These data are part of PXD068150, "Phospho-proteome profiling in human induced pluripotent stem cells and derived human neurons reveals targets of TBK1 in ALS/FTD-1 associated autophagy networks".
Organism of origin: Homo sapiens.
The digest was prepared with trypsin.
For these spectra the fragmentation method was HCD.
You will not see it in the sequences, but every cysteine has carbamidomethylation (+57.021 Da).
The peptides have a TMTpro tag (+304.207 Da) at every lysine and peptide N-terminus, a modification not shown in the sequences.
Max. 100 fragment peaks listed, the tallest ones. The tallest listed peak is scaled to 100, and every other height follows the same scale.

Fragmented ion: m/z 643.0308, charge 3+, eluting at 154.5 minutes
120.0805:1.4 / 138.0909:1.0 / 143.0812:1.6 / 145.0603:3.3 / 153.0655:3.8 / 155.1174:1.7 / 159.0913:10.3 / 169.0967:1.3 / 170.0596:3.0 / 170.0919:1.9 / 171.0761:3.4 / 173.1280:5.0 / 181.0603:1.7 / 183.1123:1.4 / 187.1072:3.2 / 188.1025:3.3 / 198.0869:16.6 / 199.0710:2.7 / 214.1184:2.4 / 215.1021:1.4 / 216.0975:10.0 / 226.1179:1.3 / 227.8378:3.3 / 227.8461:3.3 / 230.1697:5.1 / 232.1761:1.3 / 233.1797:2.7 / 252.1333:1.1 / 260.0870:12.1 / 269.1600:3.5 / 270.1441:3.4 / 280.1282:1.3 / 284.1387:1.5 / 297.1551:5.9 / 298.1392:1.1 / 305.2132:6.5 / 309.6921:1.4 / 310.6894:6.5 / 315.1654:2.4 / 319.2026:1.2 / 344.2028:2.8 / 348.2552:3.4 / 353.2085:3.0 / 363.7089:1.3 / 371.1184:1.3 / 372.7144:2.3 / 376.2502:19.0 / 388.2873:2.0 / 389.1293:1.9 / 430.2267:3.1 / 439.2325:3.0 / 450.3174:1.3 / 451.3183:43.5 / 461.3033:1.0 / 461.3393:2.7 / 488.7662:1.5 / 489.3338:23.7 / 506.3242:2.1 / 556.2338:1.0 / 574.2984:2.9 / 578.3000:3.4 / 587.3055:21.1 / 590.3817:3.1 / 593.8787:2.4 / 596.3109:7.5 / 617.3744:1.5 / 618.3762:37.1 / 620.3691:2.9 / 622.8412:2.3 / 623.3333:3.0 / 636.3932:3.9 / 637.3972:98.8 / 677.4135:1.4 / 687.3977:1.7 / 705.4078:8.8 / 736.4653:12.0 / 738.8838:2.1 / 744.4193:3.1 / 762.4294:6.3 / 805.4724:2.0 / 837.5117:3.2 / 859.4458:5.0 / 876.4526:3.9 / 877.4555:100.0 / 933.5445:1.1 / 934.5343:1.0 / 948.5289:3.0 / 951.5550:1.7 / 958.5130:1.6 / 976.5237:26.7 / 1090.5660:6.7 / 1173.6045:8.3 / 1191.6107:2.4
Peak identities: y1 = 451.3183; y2 = 637.3972; y2++ = 319.2026; y3 = 736.4653; y4 = 837.5117; y5 = 951.5550; b1 = 376.2502; b2 = 489.3338; b3 = 618.3762; b4 = 705.4078; b5 = 762.4294; b6 = 877.4555; b7 = 976.5237; b8 = 1090.5660; b9 = 1191.6107; y2-NH3 = 620.3691; y2-NH3++ = 310.6894; y5-H2O = 933.5445; y5-NH3 = 934.5343; b4-H2O = 687.3977; b5-H2O = 744.4193; b6-H2O = 859.4458; b7-H2O = 958.5130; b9-H2O = 1173.6045; a1 = 348.2552; a2 = 461.3393; a3 = 590.3817; a4 = 677.4135; a7 = 948.5289; int SG = 145.0603; int DV-CO = 187.1072; int NT-CO = 188.1025; int NT-H2O = 198.0869; int VN = 214.1184; int DV = 215.1021; int NT = 216.0975; int SGD = 260.0870; int VNT-H2O = 297.1551; int VNT = 315.1654; int ESGD = 389.1293; immonium W = 159.0913; whole tag = 305.2132
Plausible peptides:
* ALESGDVNTVWK (0.99)
Mods: only the fixed ones
Formula: C74[13C]14H141N17[15N]4O26
Precursor error: -0.1 ppm
Share of listed intensity explained: 78%
Backbone bonds with an ion: 11 of 11
Precursor neutral mass: 1926.071 Da
Order not fixed by the main ion series: none